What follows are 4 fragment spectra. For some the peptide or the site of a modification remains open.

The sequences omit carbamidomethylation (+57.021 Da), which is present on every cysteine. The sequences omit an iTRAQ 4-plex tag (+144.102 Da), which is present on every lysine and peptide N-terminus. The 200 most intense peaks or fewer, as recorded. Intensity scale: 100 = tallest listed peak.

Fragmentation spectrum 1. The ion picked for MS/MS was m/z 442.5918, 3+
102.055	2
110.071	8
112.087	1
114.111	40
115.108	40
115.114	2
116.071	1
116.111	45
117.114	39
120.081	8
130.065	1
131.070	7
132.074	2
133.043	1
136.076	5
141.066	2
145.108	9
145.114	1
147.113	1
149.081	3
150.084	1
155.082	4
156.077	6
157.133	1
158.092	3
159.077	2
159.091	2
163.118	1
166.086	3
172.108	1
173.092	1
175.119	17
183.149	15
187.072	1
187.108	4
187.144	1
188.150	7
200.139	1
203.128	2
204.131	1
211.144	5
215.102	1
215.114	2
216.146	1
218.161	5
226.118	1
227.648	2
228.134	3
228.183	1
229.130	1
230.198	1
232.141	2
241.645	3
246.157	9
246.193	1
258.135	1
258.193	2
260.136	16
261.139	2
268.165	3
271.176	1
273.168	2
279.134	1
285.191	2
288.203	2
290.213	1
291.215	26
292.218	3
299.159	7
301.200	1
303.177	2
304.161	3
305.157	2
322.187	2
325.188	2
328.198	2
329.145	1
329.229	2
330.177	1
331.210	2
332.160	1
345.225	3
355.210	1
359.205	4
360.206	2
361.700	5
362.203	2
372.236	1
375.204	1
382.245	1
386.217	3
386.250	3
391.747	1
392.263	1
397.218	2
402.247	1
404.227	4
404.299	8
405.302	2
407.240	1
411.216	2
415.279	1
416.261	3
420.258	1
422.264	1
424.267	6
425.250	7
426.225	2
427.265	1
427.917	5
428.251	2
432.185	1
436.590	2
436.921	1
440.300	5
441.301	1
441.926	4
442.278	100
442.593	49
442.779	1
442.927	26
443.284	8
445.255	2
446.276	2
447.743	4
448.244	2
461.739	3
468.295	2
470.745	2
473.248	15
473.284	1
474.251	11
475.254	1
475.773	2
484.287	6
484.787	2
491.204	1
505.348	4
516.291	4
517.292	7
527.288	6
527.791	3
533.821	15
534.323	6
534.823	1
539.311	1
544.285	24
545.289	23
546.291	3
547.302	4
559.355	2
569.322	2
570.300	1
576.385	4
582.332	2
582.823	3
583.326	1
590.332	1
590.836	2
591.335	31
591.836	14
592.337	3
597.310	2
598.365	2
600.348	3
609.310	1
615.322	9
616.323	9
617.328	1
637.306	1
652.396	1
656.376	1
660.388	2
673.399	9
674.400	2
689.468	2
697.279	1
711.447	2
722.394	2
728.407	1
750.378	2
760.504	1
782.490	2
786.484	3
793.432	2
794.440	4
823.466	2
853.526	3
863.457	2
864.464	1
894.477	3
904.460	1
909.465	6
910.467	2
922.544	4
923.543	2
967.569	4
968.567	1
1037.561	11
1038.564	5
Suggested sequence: TSFEIAELK (favoured, 80%)
Marked peaks: [(291.215, "y1 +K"), (404.299, "y2 +L"), (246.157, "b1 +T"), (904.460, "b7-H2O"), (218.161, "a1"), (436.590, "prec-H2O+++"), (442.593, "prec+++"), (102.055, "imm. E"), (120.081, "imm. F"), (145.108, "whole tag"), (114.111, "tag reporter"), (115.108, "tag reporter"), (115.114, "tag reporter"), (116.111, "tag reporter"), (117.114, "tag reporter"), (292.218, "y1 13C"), (405.302, "y2 13C"), (436.921, "prec-H2O+++ 13C"), (442.927, "prec+++ 13C")]

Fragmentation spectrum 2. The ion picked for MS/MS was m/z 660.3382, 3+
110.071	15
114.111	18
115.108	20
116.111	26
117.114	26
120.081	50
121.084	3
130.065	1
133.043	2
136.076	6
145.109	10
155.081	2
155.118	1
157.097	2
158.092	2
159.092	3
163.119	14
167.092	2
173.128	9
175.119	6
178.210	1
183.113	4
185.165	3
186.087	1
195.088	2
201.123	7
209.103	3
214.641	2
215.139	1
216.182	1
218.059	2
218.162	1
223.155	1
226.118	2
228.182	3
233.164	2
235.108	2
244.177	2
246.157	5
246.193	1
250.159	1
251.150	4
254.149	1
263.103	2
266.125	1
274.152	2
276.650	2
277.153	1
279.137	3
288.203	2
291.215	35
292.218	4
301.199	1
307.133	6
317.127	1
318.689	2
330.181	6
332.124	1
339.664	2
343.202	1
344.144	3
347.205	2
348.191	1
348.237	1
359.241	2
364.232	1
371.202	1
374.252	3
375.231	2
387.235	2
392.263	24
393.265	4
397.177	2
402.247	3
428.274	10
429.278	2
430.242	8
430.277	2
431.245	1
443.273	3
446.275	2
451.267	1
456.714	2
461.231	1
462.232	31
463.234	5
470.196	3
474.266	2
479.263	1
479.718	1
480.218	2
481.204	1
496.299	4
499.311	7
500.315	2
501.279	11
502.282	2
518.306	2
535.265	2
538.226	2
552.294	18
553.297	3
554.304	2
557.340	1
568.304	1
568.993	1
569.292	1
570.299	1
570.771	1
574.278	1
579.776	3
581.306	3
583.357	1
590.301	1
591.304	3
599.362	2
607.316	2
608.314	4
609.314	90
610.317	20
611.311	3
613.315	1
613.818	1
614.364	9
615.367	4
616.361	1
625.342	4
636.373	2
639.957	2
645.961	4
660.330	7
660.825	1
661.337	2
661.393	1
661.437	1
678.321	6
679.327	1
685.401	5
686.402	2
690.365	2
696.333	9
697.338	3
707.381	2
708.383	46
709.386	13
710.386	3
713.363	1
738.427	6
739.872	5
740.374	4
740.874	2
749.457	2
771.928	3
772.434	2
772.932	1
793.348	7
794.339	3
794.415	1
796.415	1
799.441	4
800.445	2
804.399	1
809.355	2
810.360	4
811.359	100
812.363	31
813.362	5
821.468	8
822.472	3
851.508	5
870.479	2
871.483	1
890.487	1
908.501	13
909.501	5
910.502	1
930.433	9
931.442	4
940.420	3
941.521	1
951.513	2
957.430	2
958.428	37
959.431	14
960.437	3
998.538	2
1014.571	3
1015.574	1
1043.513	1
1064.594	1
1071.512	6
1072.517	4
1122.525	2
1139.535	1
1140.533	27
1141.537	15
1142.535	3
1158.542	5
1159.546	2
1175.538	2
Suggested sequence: TTDFSDFLSIVGCTK (secure, 99%)
Marked peaks: [(291.215, "y1 +K"), (392.263, "y2 +T"), (552.294, "y3 +C"), (276.650, "y3++"), (609.314, "y4 +G"), (708.383, "y5 +V"), (821.468, "y6 +I"), (908.501, "y7 +S"), (246.157, "b1 +T"), (347.205, "b2 +T"), (462.232, "b3 +D"), (696.333, "b5 +FS"), (811.359, "b6 +D"), (958.428, "b7 +F"), (1071.512, "b8 +L"), (1158.542, "b9 +S"), (374.252, "y2-H2O"), (535.265, "y3-NH3"), (591.304, "y4-H2O"), (890.487, "y7-H2O"), (678.321, "b5-H2O"), (793.348, "b6-H2O"), (940.420, "b7-H2O"), (1140.533, "b9-H2O"), (218.162, "a1"), (930.433, "a7"), (1043.513, "a8"), (157.097, "int. VG"), (173.128, "int. LS-CO"), (183.113, "int. LS-H2O"), (201.123, "int. LS"), (218.059, "int. GC"), (235.108, "int. FS"), (263.103, "int. DF"), (317.127, "int. VGC"), (330.181, "int. FLS-H2O"), (348.191, "int. FLS"), (120.081, "imm. F"), (133.043, "imm. C(cam)"), (145.109, "whole tag"), (114.111, "tag reporter"), (115.108, "tag reporter"), (116.111, "tag reporter"), (117.114, "tag reporter"), (121.084, "imm. F 13C"), (292.218, "y1 13C"), (393.265, "y2 13C"), (463.234, "b3 13C"), (553.297, "y3 13C"), (554.304, "y3 13C2"), (610.317, "y4 13C"), (679.327, "b5-H2O 13C"), (697.338, "b5 13C"), (709.386, "y5 13C"), (710.386, "y5 13C2"), (812.363, "b6 13C"), (813.362, "b6 13C2"), (822.472, "y6 13C"), (909.501, "y7 13C"), (910.502, "y7 13C2"), (931.442, "a7 13C"), (959.431, "b7 13C"), (960.437, "b7 13C2"), (1072.517, "b8 13C"), (1141.537, "b9-H2O 13C"), (1142.535, "b9-H2O 13C2"), (1159.546, "b9 13C")]

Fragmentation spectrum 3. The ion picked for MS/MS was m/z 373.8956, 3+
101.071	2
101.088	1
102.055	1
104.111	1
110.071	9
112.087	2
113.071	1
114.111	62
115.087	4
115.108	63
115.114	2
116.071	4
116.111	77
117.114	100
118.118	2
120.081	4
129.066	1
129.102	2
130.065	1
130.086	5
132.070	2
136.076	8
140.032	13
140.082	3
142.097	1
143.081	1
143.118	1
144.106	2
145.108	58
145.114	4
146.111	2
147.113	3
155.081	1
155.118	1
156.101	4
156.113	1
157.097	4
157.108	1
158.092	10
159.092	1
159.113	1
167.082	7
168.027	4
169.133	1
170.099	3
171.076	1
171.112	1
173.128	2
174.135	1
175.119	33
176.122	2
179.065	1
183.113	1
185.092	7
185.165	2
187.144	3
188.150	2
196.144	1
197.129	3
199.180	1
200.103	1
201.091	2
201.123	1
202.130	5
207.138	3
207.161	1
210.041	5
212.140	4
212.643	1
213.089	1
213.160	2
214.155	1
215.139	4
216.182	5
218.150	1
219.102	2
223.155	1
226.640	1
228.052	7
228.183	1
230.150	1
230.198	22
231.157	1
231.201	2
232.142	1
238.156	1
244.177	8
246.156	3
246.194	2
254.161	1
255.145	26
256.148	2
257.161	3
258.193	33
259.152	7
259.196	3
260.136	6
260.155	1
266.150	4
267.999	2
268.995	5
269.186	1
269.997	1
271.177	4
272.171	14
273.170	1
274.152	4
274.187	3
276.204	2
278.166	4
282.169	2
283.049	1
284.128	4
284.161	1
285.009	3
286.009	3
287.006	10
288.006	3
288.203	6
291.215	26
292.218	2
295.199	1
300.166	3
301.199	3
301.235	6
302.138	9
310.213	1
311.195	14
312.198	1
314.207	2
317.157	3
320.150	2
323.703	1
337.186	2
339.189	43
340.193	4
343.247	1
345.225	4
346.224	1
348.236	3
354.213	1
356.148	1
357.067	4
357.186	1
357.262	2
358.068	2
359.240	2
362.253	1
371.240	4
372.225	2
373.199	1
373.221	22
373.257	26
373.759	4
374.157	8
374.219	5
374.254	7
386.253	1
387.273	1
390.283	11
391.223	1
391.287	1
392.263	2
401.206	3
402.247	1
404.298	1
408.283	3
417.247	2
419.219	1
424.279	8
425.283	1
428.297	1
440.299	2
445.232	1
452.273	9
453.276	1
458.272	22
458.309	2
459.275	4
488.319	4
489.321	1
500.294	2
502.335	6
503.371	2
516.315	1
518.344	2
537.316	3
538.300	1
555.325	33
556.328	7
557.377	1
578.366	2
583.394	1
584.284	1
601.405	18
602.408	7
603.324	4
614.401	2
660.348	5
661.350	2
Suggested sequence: GHLLPSVPR (secure, 99%)
Marked peaks: [(175.119, "y1 +R"), (272.171, "y2 +P"), (371.240, "y3 +V"), (458.272, "y4 +S"), (555.325, "y5 +P"), (278.166, "y5++"), (202.130, "b1 +G"), (339.189, "b2 +H"), (170.099, "b2++"), (452.273, "b3 +L"), (226.640, "b3++"), (157.108, "y1-H2O"), (158.092, "y1-NH3"), (254.161, "y2-H2O"), (255.145, "y2-NH3"), (354.213, "y3-NH3"), (537.316, "y5-H2O"), (538.300, "y5-NH3"), (174.135, "a1"), (311.195, "a2"), (424.279, "a3"), (266.150, "int. PSV-H2O"), (284.161, "int. PSV"), (110.071, "imm. H"), (112.087, "imm. R-NH3"), (145.108, "whole tag"), (114.111, "tag reporter"), (115.108, "tag reporter"), (115.114, "tag reporter"), (116.111, "tag reporter"), (117.114, "tag reporter"), (118.118, "tag reporter 13C"), (146.111, "whole tag 13C"), (176.122, "y1 13C"), (256.148, "y2-NH3 13C"), (312.198, "a2 13C"), (340.193, "b2 13C"), (425.283, "a3 13C"), (453.276, "b3 13C"), (459.275, "y4 13C"), (556.328, "y5 13C")]

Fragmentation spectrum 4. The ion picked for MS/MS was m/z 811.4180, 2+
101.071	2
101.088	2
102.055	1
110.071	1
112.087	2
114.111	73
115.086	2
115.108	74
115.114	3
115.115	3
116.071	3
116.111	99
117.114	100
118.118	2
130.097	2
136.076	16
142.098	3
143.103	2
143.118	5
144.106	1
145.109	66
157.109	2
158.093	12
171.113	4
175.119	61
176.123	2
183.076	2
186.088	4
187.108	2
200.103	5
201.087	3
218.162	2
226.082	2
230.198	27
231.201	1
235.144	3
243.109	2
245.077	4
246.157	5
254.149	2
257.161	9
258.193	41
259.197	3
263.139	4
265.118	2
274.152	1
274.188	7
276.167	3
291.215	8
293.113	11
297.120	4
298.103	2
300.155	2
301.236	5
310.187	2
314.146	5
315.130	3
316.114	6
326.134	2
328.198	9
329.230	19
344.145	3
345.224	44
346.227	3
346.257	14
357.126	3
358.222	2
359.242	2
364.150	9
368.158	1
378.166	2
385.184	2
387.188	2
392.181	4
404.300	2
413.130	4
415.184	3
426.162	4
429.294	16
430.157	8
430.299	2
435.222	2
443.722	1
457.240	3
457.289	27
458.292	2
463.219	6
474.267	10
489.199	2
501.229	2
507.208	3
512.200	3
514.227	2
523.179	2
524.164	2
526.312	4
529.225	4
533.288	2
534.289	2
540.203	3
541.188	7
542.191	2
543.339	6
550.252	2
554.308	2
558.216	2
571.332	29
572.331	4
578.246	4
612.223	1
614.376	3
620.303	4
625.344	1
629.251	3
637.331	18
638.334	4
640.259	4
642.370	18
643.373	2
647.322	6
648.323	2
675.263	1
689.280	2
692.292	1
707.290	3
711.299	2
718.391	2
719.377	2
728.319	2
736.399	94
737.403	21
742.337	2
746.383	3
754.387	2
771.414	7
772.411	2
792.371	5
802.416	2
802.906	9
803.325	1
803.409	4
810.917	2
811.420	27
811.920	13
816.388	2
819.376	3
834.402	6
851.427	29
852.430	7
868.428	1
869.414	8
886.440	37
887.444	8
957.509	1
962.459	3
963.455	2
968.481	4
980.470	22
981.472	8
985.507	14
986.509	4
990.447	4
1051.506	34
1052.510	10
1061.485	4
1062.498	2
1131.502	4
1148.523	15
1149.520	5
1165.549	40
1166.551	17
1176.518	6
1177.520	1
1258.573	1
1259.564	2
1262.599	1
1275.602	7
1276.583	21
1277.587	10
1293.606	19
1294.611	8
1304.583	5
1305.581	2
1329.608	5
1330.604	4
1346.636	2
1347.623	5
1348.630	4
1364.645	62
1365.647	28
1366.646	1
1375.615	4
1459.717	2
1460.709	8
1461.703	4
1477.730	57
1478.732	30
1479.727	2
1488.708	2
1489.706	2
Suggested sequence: LAQNAEDVYEAVR (secure, 99%)
Marked peaks: [(175.119, "y1 +R"), (274.188, "y2 +V"), (345.224, "y3 +A"), (474.267, "y4 +E"), (637.331, "y5 +Y"), (736.399, "y6 +V"), (851.427, "y7 +D"), (980.470, "y8 +E"), (1051.506, "y9 +A"), (1165.549, "y10 +N"), (1293.606, "y11 +Q"), (1364.645, "y12 +A"), (258.193, "b1 +L"), (329.230, "b2 +A"), (457.289, "b3 +Q"), (571.332, "b4 +N"), (642.370, "b5 +A"), (771.414, "b6 +E"), (886.440, "b7 +D"), (985.507, "b8 +V"), (157.109, "y1-H2O"), (158.093, "y1-NH3"), (257.161, "y2-NH3"), (328.198, "y3-NH3"), (457.240, "y4-NH3"), (620.303, "y5-NH3"), (718.391, "y6-H2O"), (719.377, "y6-NH3"), (834.402, "y7-NH3"), (962.459, "y8-H2O"), (1148.523, "y10-NH3"), (1275.602, "y11-H2O"), (1276.583, "y11-NH3"), (1346.636, "y12-H2O"), (1347.623, "y12-NH3"), (554.308, "b4-NH3"), (625.344, "b5-NH3"), (754.387, "b6-NH3"), (868.428, "b7-H2O"), (869.414, "b7-NH3"), (968.481, "b8-NH3"), (230.198, "a1"), (301.236, "a2"), (429.294, "a3"), (543.339, "a4"), (614.376, "a5"), (957.509, "a8"), (802.416, "prec-H2O++"), (802.906, "prec-NH3++"), (811.420, "prec++"), (143.118, "int. AV-CO"), (171.113, "int. AV"), (183.076, "int. AE-H2O"), (186.088, "int. NA"), (200.103, "int. AQ"), (201.087, "int. AE"), (235.144, "int. VY-CO"), (243.109, "int. QN"), (245.077, "int. ED"), (263.139, "int. VY"), (265.118, "int. YE-CO"), (293.113, "int. YE"), (297.120, "int. NAE-H2O"), (298.103, "int. AED-H2O"), (300.155, "int. EAV"), (314.146, "int. AQN"), (315.130, "int. NAE"), (316.114, "int. AED"), (326.134, "int. EDV-H2O"), (344.145, "int. EDV"), (364.150, "int. YEA"), (378.166, "int. DVY"), (385.184, "int. AQNA"), (392.181, "int. VYE"), (415.184, "int. AEDV"), (430.157, "int. NAED"), (463.219, "int. VYEA"), (507.208, "int. EDVY"), (101.071, "imm. Q"), (102.055, "imm. E"), (112.087, "imm. R-NH3"), (136.076, "imm. Y"), (145.109, "whole tag"), (114.111, "tag reporter"), (115.108, "tag reporter"), (115.114, "tag reporter"), (115.115, "tag reporter"), (116.111, "tag reporter"), (117.114, "tag reporter"), (118.118, "tag reporter 13C"), (176.123, "y1 13C"), (231.201, "a1 13C"), (259.197, "b1 13C"), (346.227, "y3 13C"), (430.299, "a3 13C"), (458.292, "b3 13C"), (572.331, "b4 13C"), (638.334, "y5 13C"), (643.373, "b5 13C"), (737.403, "y6 13C"), (772.411, "b6 13C"), (803.409, "prec-NH3++ 13C"), (811.920, "prec++ 13C"), (852.430, "y7 13C"), (887.444, "b7 13C"), (963.455, "y8-H2O 13C"), (981.472, "y8 13C"), (986.509, "b8 13C"), (1052.510, "y9 13C"), (1149.520, "y10-NH3 13C"), (1166.551, "y10 13C"), (1277.587, "y11-NH3 13C"), (1294.611, "y11 13C"), (1348.630, "y12-NH3 13C"), (1365.647, "y12 13C"), (1366.646, "y12 13C2")]

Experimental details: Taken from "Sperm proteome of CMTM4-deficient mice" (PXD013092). The analysed material came from Mus musculus. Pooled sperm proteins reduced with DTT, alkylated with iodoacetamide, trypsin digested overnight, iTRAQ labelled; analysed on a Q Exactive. Recorded for this sample: material: sperm; itraq mix: Cmtm4 knockout and wild type. Digestion was done with trypsin. Measurements were performed with Q Exactive as the instrument.